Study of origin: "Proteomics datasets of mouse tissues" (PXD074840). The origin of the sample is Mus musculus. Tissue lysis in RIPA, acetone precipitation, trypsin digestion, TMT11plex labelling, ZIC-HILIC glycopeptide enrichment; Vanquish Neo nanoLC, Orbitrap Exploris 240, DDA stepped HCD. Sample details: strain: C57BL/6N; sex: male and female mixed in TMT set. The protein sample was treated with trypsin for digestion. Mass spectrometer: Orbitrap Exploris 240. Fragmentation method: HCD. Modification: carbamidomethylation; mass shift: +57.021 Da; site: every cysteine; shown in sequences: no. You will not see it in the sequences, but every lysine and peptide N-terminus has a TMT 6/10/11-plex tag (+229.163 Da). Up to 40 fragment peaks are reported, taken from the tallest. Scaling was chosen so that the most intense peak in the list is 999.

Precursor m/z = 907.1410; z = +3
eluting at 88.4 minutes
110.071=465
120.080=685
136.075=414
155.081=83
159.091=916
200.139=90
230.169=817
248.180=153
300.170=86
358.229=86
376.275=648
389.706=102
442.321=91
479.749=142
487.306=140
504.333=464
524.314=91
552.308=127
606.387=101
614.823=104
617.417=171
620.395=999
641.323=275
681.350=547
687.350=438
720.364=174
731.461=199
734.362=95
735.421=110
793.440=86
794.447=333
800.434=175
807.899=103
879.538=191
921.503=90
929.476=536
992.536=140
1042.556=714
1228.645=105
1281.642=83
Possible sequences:
1. QGHEPPTFTGWFLAWDPFK | 99%
Modified residues: only the fixed ones | Elemental formula: C127[13C]8H185N27[15N]2O31 | Backbone bonds with an ion: 12 of 18 | Protein: Villin-1 (Vil1, Q62468) | Protein positions: 700-718 | Taxon: Mus musculus | Neutral mass: 2718.401 Da
Marked peaks: y1+ 376.275, y3+ 620.395, y4+ 735.421, y5+ 921.503, y6+ 992.536, b1+ 358.229, b3+ 552.308, b4+ 681.350, b5++ 389.706, b10+ 1281.642, b10++ 641.323, b11++ 734.362, b12++ 807.899, b7-H2O++ 479.749, a3+ 524.314, imm H 110.071, imm F 120.080, imm W 159.091, intact tag 230.169
Probable second peptide in the scan: NVEDIELWLYEVEGHLASDDYGKDLTNVQNLQK (5+), giving y2+ 504.333, y3+ 617.417, b4+ 687.350, y4+ 731.461, b5+ 800.434, b6+ 929.476, b7+ 1042.556, b8+ 1228.645